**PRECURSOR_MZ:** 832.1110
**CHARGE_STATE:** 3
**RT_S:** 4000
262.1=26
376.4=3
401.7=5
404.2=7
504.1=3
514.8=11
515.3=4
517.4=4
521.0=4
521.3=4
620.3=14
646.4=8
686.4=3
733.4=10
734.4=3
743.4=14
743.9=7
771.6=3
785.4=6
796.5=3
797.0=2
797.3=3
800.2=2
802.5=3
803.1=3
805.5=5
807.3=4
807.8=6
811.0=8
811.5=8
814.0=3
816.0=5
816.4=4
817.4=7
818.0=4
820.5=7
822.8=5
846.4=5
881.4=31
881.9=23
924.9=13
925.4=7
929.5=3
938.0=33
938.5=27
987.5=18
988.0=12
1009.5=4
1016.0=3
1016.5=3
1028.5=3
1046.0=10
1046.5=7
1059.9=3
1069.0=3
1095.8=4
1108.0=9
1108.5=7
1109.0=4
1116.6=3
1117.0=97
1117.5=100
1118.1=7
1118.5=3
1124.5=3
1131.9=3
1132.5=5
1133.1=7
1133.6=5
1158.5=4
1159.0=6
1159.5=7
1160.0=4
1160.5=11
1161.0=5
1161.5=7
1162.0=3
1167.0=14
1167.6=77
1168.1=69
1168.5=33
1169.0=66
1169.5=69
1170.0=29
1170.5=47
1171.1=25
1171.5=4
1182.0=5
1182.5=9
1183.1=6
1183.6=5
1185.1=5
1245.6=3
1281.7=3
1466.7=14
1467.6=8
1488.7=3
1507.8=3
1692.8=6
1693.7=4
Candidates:
1. [+304.2071]-VIERPEGGAGTNYLIVGSDSR (confidence 0.99)
Modifications: a TMTpro tag on the N-terminus
Formula: C101[13C]7H177N29[15N]2O36
Theoretical neutral mass: 2493.3148 Da
Bonds covered: 14 of 20
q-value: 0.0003
Protein match: Cell envelope-associated transcriptional attenuator LytR-CpsA-Psr (KY5_3213, A0A291Q945)
Residues: 170-190
Species: Streptomyces formicae
Observed mass: 2493.311 Da
Annotation:
y2	262.1
y5	521.3
y6	620.3
y7	733.4
y8	846.4
y9	1009.5
y12	1281.7
y15	1466.7
y17	1692.8
y18^2	924.9
y20^2	1046.0
b1	404.2
b2	517.4
b3	646.4
b4	802.5
b6	1028.5
b6^2	514.8
b11^2	686.4
b12^2	743.4
b14^2	881.4
b15^2	938.0
b16^2	987.5
b19^2	1117.5
b20^2	1160.5
b4-NH3	785.4
b19-H2O^2	1108.0
y7 isotope	734.4
y15 isotope	1467.6
y17 isotope	1693.7

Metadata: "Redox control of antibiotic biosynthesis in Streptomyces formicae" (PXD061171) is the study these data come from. The sample was prepared from Streptomyces formicae. Sample details: material: whole-cell biomass; medium: SFM agar; time: 5 days growth. Proteolytic enzyme: trypsin. Instrument used: Orbitrap Eclipse. Fragmentation used: CID. Expect fragment mass errors of up to 0.5 m/z.